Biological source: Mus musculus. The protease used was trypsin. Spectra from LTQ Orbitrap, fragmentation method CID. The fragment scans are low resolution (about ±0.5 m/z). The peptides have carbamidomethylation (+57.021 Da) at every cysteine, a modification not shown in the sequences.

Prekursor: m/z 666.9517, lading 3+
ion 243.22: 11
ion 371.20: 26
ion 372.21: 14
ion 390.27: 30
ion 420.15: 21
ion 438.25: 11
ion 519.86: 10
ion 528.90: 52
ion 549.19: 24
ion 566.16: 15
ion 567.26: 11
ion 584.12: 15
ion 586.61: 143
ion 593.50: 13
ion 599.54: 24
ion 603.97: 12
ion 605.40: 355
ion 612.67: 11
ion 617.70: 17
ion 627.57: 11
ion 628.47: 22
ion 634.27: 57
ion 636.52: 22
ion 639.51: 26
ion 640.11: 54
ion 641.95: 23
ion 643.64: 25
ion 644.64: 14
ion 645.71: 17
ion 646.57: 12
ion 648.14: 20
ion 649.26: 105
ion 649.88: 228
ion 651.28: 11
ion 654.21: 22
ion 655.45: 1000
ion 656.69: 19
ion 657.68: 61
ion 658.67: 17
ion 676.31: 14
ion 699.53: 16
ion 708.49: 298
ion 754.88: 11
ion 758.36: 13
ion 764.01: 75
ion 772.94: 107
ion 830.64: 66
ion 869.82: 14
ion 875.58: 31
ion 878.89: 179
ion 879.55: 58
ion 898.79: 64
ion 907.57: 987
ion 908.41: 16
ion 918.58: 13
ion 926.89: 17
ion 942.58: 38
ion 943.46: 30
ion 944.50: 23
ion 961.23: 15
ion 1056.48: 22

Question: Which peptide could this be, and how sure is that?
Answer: GQGPDEPM[+15.9949]DGASGENEHKK [confident, 99%]

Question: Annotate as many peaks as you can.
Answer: 655.45 [y5]; 1056.48 [y10]; 528.90 [y10 2+]; 708.49 [y13 2+]; 772.94 [y14 2+]; 830.64 [y15 2+]; 878.89 [y16 2+]; 907.57 [y17 2+]; 605.40 [y17 3+]; 648.14 [y18 3+]; 764.01 [y14-H2O 2+]; 586.61 [y11 2+ or y16 3+]

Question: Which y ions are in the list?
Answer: y5, y10, y13, y14, y15, y16, y17 and y18.

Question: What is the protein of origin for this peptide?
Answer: Inositol 1,4,5-trisphosphate-gated calcium channel ITPR1 (Itpr1, P11881), residues 1136 to 1154.

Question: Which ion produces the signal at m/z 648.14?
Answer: That peak, m/z 648.14, is y18 3+: the last 18 residues (QGPDEPMDGASGENEHKK), charge 3+.

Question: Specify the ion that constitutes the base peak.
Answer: At m/z 655.45 the ion is y5, which denotes the last 5 residues (NEHKK), charge 1+.